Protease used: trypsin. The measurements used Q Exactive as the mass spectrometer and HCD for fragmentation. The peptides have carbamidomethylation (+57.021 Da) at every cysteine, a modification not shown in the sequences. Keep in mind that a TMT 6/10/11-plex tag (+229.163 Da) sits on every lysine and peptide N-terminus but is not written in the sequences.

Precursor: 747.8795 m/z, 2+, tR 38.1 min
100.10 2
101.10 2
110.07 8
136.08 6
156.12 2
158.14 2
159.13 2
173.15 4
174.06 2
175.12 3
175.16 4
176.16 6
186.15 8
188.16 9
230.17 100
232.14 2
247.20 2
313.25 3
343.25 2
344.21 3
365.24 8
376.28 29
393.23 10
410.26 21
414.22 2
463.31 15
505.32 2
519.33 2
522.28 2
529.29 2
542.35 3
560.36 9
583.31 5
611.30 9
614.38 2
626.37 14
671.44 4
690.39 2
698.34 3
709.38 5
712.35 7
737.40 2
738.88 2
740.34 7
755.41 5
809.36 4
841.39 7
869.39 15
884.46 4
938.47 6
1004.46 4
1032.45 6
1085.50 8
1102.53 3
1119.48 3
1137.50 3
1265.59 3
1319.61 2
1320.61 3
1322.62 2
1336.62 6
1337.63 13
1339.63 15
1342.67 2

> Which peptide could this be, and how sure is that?
YW[Dioxidation]EEYSK, probability 90%

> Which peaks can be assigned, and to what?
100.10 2 ?
101.10 2 ?
110.07 8 ?
136.08 6 imm Y
156.12 2 ?
158.14 2 ?
159.13 2 ?
173.15 4 ?
174.06 2 ?
175.12 3 ?
175.16 4 ?
176.16 6 ?
186.15 8 ?
188.16 9 ?
230.17 100 tag ion
232.14 2 ?
247.20 2 ?
313.25 3 ?
343.25 2 ?
344.21 3 ?
365.24 8 a1
376.28 29 y1
393.23 10 b1
410.26 21 ?
414.22 2 ?
463.31 15 y2
505.32 2 ?
519.33 2 ?
522.28 2 ?
529.29 2 ?
542.35 3 ?
560.36 9 ?
583.31 5 a2
611.30 9 b2
614.38 2 ?
626.37 14 y3
671.44 4 ?
690.39 2 ?
698.34 3 ?
709.38 5 ?
712.35 7 a3
737.40 2 y4-H2O
738.88 2 p-H2O++
740.34 7 b3
755.41 5 y4
809.36 4 ?
841.39 7 a4
869.39 15 b4
884.46 4 y5
938.47 6 ?
1004.46 4 a5
1032.45 6 b5
1085.50 8 y6-NH3
1102.53 3 y6
1119.48 3 b6
1137.50 3 ?
1265.59 3 ?
1319.61 2 ?
1320.61 3 ?
1322.62 2 ?
1336.62 6 ?
1337.63 13 ?
1339.63 15 ?
1342.67 2 ?

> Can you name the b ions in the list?
b1, b2, b3, b4, b5 and b6.

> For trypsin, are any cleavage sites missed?
No site was missed.

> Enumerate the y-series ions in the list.
y1, y2, y3, y4, y5 and y6.